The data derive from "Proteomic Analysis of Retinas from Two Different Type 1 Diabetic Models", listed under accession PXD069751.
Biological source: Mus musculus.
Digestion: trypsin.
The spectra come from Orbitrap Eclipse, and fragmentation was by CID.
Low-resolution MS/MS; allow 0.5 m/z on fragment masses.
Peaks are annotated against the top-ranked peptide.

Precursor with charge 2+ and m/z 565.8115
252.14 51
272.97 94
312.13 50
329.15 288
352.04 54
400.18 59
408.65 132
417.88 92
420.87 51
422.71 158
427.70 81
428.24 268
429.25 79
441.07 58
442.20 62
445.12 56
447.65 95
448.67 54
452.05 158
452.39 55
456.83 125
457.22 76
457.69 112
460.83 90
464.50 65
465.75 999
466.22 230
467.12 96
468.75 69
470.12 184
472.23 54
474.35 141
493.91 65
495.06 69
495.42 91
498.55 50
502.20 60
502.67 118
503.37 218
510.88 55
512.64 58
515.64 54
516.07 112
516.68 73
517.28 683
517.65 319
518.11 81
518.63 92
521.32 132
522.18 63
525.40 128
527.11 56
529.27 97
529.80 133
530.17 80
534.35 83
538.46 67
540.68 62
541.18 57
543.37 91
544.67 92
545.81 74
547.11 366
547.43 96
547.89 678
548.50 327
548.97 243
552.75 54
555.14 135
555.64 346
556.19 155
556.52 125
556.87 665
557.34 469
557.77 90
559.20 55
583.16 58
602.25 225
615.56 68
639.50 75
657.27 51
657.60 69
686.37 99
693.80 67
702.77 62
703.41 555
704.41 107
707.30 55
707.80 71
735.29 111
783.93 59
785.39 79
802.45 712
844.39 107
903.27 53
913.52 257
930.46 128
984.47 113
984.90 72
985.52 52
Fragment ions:
312.13 → b3-NH3
329.15 → b3
400.18 → a4
428.24 → b4
429.25 → b4 isotope
465.75 → y8++
474.35 → y4
529.27 → b5
556.87 → p-H2O++
602.25 → y5
657.27 → b6
686.37 → y6-NH3
703.41 → y6
704.41 → y6 isotope
802.45 → y7
913.52 → b8
930.46 → y8
984.47 → b9
What it could be:
* SLQVTQQQAK - confident, 99%
PTMs: none; Molecular formula: C47H83N15O17; Mass error: -0.6 ppm; Matched intensity: 33%; Bonds covered: 7 of 9; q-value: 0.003; Protein match: Rootletin (Crocc, Q8CJ40); Organism: Mus musculus; Precursor neutral mass: 1129.608 Da; Termini: one end was not made by the enzyme; Residues the ladder does not order: S1-L2